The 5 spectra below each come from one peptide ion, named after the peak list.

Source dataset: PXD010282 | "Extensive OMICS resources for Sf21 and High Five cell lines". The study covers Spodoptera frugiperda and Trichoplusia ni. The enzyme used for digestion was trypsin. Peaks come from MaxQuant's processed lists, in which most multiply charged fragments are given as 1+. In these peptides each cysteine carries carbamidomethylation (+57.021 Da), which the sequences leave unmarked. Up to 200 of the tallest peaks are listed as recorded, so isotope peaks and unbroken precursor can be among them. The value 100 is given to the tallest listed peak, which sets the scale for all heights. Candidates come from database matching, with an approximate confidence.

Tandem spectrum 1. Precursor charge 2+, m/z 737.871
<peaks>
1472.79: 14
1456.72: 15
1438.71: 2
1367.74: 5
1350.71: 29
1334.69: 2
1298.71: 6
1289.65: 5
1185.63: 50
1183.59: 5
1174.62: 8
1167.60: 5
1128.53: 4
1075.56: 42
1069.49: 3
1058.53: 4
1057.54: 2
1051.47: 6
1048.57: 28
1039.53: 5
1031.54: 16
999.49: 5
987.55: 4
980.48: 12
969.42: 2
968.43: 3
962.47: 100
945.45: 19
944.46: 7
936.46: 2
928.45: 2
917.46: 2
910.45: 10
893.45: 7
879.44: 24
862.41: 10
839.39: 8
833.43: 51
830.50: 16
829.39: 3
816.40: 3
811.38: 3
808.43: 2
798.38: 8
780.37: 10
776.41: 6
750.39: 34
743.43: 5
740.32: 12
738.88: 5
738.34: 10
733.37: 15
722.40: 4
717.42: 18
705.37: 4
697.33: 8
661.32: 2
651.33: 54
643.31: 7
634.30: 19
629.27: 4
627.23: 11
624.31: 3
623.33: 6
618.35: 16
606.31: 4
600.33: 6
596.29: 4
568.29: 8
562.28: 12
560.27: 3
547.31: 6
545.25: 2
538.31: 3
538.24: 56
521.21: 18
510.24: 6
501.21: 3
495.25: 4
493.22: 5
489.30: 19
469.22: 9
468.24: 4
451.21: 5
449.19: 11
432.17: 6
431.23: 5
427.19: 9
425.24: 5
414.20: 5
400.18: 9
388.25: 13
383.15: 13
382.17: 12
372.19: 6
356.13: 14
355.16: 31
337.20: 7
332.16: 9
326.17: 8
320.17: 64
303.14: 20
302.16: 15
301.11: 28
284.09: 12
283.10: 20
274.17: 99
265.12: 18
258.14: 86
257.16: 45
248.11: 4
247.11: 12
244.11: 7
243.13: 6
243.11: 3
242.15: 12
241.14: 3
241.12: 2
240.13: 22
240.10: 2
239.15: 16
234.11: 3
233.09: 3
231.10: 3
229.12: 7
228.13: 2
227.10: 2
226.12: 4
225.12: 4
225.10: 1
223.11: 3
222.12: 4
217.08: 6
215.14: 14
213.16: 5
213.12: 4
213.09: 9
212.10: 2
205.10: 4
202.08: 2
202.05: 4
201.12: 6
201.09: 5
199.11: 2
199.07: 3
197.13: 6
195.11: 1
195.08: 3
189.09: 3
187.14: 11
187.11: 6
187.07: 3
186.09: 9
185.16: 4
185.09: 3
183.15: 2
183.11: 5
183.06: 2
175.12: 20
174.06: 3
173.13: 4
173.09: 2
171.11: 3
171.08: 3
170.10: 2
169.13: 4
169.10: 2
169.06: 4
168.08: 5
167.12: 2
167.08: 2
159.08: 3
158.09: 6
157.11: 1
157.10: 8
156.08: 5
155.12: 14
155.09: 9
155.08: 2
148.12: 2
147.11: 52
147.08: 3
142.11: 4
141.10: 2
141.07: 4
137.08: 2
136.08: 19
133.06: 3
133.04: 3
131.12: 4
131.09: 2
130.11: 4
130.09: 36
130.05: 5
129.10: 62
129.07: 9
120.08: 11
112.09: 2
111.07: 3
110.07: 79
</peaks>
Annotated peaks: 962.47 (y8+) | 833.43 (y7+) | 1075.56 (y9+) | 301.11 (b3+) | 283.10 (b3-H2O+) | 175.12 (y1+) | 945.45 (y8-NH3+) | 383.15 (b4-NH3+) | 562.28 (y4+) | 284.09 (b3-NH3+) | 382.17 (b4-H2O+) | 449.19 (y3+) | 400.18 (b4+) | 186.09 (b2+) | 1174.62 (y10+) | 944.46 (y8-H2O+) | 372.19 (a4+) | 158.09 (a2+) | 776.41 (y6+) | 432.17 (y3-NH3+) | 1289.65 (y11+) | 168.08 (b2-H2O+) | 1058.53 (y9-NH3+) | 495.25 (b5-H2O+) | 169.06 (b2-NH3+) | 133.04 (imm(C(cam))) | 816.40 (y7-NH3+) | 545.25 (y4-NH3+) | 112.09 (imm(R-NH3)) | 1057.54 (y9-H2O+) | 157.11 (y1-H2O+)
What it could be:
#1 QGDVIEGTIICNR [99%]

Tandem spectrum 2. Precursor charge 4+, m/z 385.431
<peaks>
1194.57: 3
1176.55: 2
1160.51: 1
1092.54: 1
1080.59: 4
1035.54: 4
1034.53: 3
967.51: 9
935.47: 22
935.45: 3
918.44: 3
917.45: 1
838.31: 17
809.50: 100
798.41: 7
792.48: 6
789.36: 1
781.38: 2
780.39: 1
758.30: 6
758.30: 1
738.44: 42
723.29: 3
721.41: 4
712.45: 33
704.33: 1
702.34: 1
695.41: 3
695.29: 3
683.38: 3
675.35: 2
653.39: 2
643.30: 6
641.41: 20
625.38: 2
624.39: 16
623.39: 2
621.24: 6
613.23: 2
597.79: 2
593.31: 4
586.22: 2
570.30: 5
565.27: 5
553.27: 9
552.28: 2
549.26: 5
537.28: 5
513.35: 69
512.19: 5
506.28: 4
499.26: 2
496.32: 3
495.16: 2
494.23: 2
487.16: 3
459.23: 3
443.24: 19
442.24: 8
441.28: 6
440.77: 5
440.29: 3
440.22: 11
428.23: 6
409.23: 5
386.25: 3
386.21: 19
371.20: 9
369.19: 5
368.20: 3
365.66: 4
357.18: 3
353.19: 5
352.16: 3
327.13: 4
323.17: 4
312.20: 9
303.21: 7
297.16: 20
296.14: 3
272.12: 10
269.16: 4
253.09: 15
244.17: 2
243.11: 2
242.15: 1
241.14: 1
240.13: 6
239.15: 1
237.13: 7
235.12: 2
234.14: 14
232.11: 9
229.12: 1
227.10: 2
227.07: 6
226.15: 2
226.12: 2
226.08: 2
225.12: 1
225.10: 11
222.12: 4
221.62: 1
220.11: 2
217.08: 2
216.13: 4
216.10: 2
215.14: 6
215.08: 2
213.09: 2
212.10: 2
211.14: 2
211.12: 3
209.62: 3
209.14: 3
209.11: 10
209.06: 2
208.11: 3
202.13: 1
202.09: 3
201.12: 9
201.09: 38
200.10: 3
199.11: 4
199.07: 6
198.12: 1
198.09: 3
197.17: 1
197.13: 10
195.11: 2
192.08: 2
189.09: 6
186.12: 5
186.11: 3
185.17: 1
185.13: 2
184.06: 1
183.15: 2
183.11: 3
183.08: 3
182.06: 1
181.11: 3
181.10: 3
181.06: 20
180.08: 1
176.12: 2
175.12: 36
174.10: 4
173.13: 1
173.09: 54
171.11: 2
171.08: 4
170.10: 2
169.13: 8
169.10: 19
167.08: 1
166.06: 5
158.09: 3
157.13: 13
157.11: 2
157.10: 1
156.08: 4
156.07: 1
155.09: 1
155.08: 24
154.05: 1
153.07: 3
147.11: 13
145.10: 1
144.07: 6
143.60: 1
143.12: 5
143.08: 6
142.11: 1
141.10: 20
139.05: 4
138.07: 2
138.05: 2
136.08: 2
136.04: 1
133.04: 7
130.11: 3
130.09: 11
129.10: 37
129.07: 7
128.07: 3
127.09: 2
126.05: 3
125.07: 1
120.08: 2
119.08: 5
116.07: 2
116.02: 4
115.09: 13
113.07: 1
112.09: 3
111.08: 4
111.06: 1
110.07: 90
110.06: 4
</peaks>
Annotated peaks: 110.07 (imm(H)) | 129.10 (y1-H2O+) | 935.47 (y8+) | 838.31 (b7-H2O+) | 234.14 (y2+) | 147.11 (y1+) | 130.09 (y1-NH3+) | 371.20 (y3+) | 553.27 (y5-NH3+) | 442.24 (y4+) | 798.41 (y7+) | 133.04 (imm(C(cam))) | 227.07 (b2-NH3+) | 353.19 (y3-H2O+) | 570.30 (y5+) | 111.08 (imm(H) iso1) | 216.13 (y2-H2O+) | 327.13 (b3-H2O+) | 487.16 (b4-H2O+) | 683.38 (y6+) | 918.44 (y8-NH3+) | 186.11 (y3++) | 1194.57 (y10+) | 130.11 (y1-H2O+ iso1) | 1034.53 (y9+) | 723.29 (b6-H2O+) | 459.23 (y8-H2O++) | 597.79 (y10++) | 226.08 (b2-H2O+) | 216.10 (a2+) | 552.28 (y5-H2O+) | 586.22 (b5-H2O+) | 1176.55 (y10-H2O+) | 781.38 (y7-NH3+) | 780.39 (y7-H2O+) | 917.45 (y8-H2O+) | 221.62 (y4++)
What it could be:
#1 QDTCVHDLQAHSK [99%]

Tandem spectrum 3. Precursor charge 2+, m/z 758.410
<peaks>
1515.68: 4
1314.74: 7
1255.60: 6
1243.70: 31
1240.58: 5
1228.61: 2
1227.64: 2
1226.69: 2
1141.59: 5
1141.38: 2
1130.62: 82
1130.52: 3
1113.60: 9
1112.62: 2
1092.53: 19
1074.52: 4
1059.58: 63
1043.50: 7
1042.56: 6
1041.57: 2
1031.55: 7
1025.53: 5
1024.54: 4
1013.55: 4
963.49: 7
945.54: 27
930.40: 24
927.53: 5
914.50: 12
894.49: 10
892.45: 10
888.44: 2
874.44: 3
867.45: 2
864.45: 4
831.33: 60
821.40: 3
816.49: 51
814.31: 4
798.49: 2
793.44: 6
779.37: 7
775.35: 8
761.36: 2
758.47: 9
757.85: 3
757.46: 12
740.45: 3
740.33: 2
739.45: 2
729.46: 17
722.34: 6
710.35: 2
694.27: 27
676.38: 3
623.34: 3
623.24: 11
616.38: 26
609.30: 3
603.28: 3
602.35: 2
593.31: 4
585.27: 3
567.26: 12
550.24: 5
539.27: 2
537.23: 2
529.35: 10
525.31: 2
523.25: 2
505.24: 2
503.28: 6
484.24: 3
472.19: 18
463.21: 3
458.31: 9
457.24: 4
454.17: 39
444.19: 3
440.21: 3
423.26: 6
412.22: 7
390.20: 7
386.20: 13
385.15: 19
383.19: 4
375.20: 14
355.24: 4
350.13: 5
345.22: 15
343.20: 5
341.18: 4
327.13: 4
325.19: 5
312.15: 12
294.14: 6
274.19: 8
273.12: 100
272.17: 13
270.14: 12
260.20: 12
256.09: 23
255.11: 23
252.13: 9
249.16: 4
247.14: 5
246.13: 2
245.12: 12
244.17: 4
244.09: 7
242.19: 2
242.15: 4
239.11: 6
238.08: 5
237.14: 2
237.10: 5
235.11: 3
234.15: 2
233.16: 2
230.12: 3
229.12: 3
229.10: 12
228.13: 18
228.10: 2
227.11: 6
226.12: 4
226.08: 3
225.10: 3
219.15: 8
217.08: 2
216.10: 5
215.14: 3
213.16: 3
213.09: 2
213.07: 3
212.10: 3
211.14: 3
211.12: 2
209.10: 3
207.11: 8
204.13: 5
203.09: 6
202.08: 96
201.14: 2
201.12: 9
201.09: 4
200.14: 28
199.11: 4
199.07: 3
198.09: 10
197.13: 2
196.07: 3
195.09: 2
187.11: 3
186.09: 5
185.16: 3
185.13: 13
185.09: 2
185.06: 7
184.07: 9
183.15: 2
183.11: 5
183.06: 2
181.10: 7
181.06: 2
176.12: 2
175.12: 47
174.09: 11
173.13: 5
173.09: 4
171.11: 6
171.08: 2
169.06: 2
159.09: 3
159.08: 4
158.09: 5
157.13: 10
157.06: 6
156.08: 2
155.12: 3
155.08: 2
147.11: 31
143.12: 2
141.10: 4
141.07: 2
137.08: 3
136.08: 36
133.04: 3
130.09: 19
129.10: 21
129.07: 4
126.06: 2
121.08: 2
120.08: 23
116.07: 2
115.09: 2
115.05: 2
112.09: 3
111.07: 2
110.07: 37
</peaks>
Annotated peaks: 273.12 (b3+) | 202.08 (b2+) | 1130.62 (y11+) | 1059.58 (y10+) | 816.49 (y8+) | 175.12 (y1+) | 1243.70 (y12+) | 945.54 (y9+) | 616.38 (y6+) | 255.11 (b3-H2O+) | 256.09 (b3-NH3+) | 729.46 (y7+) | 345.22 (y3+) | 386.20 (b4+) | 185.13 (int. AL) | 245.12 (a3+) | 174.09 (a2+) | 157.13 (int. AL-CO) | 529.35 (y5+) | 1113.60 (y11-NH3+) | 201.12 (int. SL) | 184.07 (b2-H2O+) | 458.31 (y4+) | 274.19 (y2+) | 244.09 (int. NE) | 1314.74 (y13+) | 185.06 (b2-NH3+) | 171.11 (int. AV) | 1042.56 (y10-NH3+) | 203.09 (b2+ iso1) | 927.53 (y9-H2O+) | 183.11 (int. SL-H2O) | 158.09 (y1-NH3+) | 186.09 (int. AN) | 216.10 (int. NE-CO) | 343.20 (int. SALA) | 173.13 (int. SL-CO) | 355.24 (int. ALAV) | 159.08 (int. SA) | 457.24 (b5+) | 440.21 (b5-NH3+) | 199.07 (int. ES-H2O) | 226.08 (int. NE-H2O) | 112.09 (imm(R-NH3)) | 176.12 (y1+ iso1) | 1041.57 (y10-H2O+) | 798.49 (y8-H2O+) | 143.12 (int. AV-CO) | 246.13 (a3+ iso1) | 217.08 (int. ES) | 141.07 (int. SA-H2O)
What it could be:
#1 NSALANESLSALAVR [99%]
Protein match: Prolactin regulatory element-binding protein (LOC118273438, A0A2H1VXU2)

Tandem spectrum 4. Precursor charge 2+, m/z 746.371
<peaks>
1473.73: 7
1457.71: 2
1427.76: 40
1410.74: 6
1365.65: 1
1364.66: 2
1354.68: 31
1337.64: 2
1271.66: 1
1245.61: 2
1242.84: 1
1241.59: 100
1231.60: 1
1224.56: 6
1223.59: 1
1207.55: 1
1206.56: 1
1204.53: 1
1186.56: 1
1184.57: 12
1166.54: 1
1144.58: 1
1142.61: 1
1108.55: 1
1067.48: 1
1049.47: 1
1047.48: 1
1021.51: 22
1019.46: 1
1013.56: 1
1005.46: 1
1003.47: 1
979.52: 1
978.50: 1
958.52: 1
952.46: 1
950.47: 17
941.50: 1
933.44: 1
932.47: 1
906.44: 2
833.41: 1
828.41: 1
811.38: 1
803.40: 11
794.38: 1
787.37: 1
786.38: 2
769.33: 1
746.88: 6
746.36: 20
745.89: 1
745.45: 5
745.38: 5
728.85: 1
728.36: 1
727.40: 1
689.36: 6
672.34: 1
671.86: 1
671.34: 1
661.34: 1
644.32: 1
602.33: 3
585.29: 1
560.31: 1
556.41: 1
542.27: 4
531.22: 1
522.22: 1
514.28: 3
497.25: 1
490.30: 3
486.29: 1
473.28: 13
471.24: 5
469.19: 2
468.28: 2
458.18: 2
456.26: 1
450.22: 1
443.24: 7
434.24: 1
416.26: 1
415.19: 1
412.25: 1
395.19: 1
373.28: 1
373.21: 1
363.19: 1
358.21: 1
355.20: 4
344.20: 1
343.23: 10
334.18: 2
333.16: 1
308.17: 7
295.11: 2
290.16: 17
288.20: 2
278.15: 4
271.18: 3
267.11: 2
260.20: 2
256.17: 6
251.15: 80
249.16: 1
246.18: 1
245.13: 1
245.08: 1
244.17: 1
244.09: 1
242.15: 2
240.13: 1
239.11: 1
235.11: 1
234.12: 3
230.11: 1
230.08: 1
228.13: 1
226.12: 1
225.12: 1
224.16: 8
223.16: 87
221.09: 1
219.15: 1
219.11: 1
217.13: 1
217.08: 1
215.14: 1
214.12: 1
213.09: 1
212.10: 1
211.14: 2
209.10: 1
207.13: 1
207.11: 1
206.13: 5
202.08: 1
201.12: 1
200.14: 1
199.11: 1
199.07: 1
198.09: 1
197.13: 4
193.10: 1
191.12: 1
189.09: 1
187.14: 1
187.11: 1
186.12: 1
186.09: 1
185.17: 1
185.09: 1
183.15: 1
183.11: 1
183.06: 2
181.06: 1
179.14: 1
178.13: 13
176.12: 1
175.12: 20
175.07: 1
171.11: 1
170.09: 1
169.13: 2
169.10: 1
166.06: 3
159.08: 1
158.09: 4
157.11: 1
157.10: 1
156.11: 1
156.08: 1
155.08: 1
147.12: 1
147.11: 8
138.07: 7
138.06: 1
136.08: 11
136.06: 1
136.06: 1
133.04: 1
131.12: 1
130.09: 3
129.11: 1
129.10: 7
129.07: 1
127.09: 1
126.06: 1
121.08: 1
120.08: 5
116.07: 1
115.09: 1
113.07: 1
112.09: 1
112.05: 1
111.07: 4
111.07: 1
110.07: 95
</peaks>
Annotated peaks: 1241.59 (y11+) | 110.07 (imm(H)) | 223.16 (a2+) | 251.15 (b2+) | 1354.68 (y12+) | 1021.51 (y9+) | 175.12 (y1+) | 950.47 (y8+) | 290.16 (b3-H2O+) | 473.28 (y4+) | 1184.57 (y10+) | 136.08 (imm(Y)) | 224.16 (a2+ iso1) | 308.17 (b3+) | 443.24 (a4+) | 689.36 (y6+) | 1224.56 (y11-NH3+) | 471.24 (b4+) | 120.08 (imm(F)) | 111.07 (imm(H) iso1) | 542.27 (b5+) | 158.09 (y1-NH3+) | 271.18 (y2-NH3+) | 602.33 (y5+) | 514.28 (a5+) | 786.38 (y7-NH3+) | 334.18 (int. LGY) | 288.20 (y2+) | 1337.64 (y12-NH3+) | 242.15 (int. QL) | 933.44 (y8-NH3+) | 157.11 (y1-H2O+) | 112.09 (imm(R-NH3)) | 186.09 (int. GQ) | 456.26 (y4-NH3+) | 221.09 (int. GY) | 176.12 (y1+ iso1) | 202.08 (int. NS) | 193.10 (int. GY-CO) | 1019.46 (b9+) | 171.11 (int. LG) | 672.34 (y6-NH3+) | 217.08 (int. SE) | 1204.53 (b11+) | 333.16 (int. AFN) | 416.26 (y3+) | 199.07 (int. SE-H2O) | 191.12 (int. AF-CO) | 207.11 (int. YA-CO) | 189.09 (int. SE-CO) | 219.11 (int. AF) | 235.11 (int. YA) | 129.11 (imm(R)) | 121.08 (imm(F) iso1)
What it could be:
#1 HLGYAFNSEGQLR [99%]

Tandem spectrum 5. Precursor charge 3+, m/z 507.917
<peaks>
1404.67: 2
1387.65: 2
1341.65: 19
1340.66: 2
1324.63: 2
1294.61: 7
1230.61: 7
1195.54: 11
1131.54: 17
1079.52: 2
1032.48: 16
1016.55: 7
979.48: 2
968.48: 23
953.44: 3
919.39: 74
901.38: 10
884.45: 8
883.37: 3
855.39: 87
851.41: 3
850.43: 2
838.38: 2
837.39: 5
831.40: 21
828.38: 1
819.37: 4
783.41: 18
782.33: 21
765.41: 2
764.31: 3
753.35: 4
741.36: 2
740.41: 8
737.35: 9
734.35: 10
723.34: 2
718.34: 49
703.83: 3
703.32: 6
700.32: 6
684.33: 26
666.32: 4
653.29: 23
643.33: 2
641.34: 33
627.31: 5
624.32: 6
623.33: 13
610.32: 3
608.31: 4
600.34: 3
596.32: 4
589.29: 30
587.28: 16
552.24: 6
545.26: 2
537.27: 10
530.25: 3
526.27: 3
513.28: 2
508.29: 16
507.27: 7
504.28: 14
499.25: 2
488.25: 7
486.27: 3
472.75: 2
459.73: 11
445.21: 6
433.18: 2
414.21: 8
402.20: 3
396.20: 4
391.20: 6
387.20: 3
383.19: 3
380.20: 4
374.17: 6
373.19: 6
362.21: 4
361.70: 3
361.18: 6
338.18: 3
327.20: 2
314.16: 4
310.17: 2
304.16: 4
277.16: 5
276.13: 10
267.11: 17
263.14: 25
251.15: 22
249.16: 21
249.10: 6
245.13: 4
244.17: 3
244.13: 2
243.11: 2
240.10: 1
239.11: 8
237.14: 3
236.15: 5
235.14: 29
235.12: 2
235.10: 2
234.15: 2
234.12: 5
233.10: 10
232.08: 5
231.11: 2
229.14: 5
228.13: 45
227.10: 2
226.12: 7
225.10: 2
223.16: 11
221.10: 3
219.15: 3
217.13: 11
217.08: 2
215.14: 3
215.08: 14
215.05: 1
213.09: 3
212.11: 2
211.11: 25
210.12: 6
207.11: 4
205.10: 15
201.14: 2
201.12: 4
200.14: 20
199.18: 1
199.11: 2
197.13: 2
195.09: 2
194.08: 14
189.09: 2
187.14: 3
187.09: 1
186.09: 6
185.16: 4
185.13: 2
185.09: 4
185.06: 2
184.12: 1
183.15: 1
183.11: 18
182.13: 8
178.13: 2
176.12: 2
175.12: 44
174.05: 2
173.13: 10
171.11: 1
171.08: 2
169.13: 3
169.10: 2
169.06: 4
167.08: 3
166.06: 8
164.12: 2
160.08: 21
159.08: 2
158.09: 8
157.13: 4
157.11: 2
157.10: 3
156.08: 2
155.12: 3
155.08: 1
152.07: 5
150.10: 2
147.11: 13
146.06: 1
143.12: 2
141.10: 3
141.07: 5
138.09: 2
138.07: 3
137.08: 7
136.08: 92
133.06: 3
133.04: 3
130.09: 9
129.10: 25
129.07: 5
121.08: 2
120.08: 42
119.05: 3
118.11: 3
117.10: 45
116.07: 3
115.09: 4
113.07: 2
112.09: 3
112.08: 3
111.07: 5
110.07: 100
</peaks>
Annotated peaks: 110.07 (imm(H)) | 136.08 (imm(Y)) | 855.39 (y7-CH4SO+) | 919.39 (y7+) | 718.34 (y6-CH4SO+) | 228.13 (b2+) | 175.12 (y1+) | 589.29 (y5-CH4SO+) | 211.11 (b2-NH3+) | 968.48 (y8-CH4SO+) | 653.29 (y5+) | 782.33 (y6+) | 200.14 (a2+) | 1131.54 (y9-CH4SO+) | 1032.48 (y8+) | 504.28 (int. QVYL) | 1195.54 (y9+) | 901.38 (y7-H2O+) | 158.09 (y1-NH3+) | 414.21 (int. YLH) | 740.41 (b6+) | 488.25 (y4-CH4SO+) | 137.08 (imm(Y) iso1) | 1294.61 (y10+) | 1230.61 (y10-CH4SO+) | 703.32 (y11-NH3++) | 210.12 (b2-H2O+) | 391.20 (int. QVY) | 552.24 (y4+) | 111.07 (imm(H) iso1) | 229.14 (b2+ iso1) | 380.20 (int. LHE) | 304.16 (y2+) | 112.09 (imm(R-NH3)) | 387.20 (y3-CH4SO+) | 361.70 (b6-H2O++) | 327.20 (b3+) | 176.12 (y1+ iso1) | 433.18 (y3-H2O+) | 310.17 (b3-NH3+) | 513.28 (int. VYLH) | 1404.67 (y11-H2O+) | 201.14 (a2+ iso1) | 157.11 (y1-H2O+)
What it could be:
#1 VQVYLHETTM(ox)ER [99%]